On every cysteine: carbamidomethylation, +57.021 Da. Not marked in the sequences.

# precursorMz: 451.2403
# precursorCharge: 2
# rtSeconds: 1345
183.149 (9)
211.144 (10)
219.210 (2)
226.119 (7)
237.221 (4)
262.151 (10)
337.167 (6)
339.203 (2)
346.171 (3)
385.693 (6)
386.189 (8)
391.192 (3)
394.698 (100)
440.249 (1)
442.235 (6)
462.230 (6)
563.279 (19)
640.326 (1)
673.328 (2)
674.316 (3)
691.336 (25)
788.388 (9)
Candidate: LPQTAESR
How sure: near certain, 99%
Modifications: none
Theoretical neutral mass: 900.4665 Da
Protein match: Uncharacterized protein C19orf44 (C19orf44, Q9H6X5)
Observed mass: 900.466 Da
Fragment assignments: 183.149 a2, 211.144 b2, 226.119 internal PQ, 262.151 y2, 337.167 y6-H2O 2+, 339.203 b3, 346.171 y6 2+, 385.693 y7-H2O 2+, 386.189 y7-NH3 2+, 391.192 y3, 394.698 y7 2+, 440.249 b4, 442.235 prec-H2O 2+, 462.230 y4, 563.279 y5, 640.326 b6, 673.328 y6-H2O, 674.316 y6-NH3, 691.336 y6, 788.388 y7

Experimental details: The sample was sourced from Homo sapiens. Method used for fragmentation: HCD.